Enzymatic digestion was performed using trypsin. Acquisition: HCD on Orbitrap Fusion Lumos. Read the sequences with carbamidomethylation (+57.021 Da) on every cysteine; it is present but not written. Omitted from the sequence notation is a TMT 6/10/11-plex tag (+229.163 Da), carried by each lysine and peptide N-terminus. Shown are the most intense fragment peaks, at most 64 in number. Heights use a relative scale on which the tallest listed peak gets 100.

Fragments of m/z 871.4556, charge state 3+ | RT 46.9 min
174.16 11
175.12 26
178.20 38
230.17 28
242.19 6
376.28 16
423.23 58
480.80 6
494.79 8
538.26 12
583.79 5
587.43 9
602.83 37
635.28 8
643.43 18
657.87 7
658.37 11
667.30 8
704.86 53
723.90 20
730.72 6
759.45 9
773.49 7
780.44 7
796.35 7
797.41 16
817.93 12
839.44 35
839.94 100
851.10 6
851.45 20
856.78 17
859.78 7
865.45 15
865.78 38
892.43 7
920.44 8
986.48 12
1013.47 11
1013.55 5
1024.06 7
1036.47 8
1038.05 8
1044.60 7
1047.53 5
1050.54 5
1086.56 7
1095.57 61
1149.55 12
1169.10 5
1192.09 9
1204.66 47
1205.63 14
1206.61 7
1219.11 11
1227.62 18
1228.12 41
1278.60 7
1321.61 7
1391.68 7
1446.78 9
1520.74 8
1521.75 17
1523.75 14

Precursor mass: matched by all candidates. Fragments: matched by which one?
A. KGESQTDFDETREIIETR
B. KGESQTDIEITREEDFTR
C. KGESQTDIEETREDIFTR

It's B: KGESQTDIEITREEDFTR. Series b and y, matched ions: 11 for A, 20 for B and 16 for C.

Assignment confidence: 0.99
Identified fragments:
175.12 → y1
230.17 → cleaved tag
423.23 → y3
494.79 → b5^2+
538.26 → y4
583.79 → y9^2+
587.43 → b1
602.83 → b7^2+
667.30 → y5
704.86 → y11^2+
723.90 → b9^2+
773.49 → b3
780.44 → b10^2+
796.35 → y6
865.45 → prec-H2O^3+
865.78 → prec-NH3^3+
920.44 → y15^2+
1013.47 → y17^2+
1036.47 → y8-NH3
1038.05 → b14^2+
1086.56 → b15-H2O^2+
1095.57 → b15^2+
1149.55 → y9-NH3
1169.10 → b16^2+
1204.66 → b7
1278.60 → y10-NH3
1391.68 → y11-NH3
1446.78 → b9